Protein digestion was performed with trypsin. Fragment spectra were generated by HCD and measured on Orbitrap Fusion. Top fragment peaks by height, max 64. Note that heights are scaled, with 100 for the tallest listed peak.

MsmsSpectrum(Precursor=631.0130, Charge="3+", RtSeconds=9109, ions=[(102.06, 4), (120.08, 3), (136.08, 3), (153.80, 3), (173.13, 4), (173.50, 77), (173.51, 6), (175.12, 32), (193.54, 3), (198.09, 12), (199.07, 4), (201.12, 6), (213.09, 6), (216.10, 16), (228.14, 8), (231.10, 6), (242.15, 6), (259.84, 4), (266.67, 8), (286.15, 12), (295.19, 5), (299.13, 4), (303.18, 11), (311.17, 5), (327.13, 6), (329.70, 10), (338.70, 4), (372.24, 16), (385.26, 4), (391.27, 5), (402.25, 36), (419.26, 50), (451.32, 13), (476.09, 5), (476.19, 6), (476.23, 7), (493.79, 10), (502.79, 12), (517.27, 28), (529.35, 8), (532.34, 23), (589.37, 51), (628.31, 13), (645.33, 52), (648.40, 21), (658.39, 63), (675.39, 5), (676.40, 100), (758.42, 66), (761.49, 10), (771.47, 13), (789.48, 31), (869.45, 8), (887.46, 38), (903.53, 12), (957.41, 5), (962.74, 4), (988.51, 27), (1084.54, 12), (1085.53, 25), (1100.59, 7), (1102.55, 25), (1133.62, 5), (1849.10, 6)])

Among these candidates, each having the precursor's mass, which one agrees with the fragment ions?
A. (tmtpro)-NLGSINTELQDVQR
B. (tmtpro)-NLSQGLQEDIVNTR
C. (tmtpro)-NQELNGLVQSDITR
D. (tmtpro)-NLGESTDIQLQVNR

(tmtpro)-NLGSINTELQDVQR, option A. Totals of matched b and y ions: 16 for A, 3 for B, 2 for C and 4 for D.

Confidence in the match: 99%
What each peak is: {"Imm-E": 102.06, "SI-CO internal": 173.13, "y1": 175.12, "NT-H2O internal": 198.09, "SI internal": 201.12, "TE-H2O internal": 213.09, "NT internal": 216.10, "IN internal": 228.14, "TE internal": 231.10, "LQ internal": 242.15, "y2-NH3": 286.15, "y2": 303.18, "a1": 391.27, "y3": 402.25, "b1": 419.26, "y4": 517.27, "b2": 532.34, "b3": 589.37, "y5-NH3": 628.31, "y5": 645.33, "a4": 648.40, "b4-H2O": 658.39, "b4": 676.40, "y6": 758.42, "a5": 761.49, "b5-H2O": 771.47, "b5": 789.48, "y7-H2O": 869.45, "y7": 887.46, "b6": 903.53, "y8": 988.51, "y9-H2O": 1084.54, "y9-NH3": 1085.53, "y9": 1102.55, "b8": 1133.62}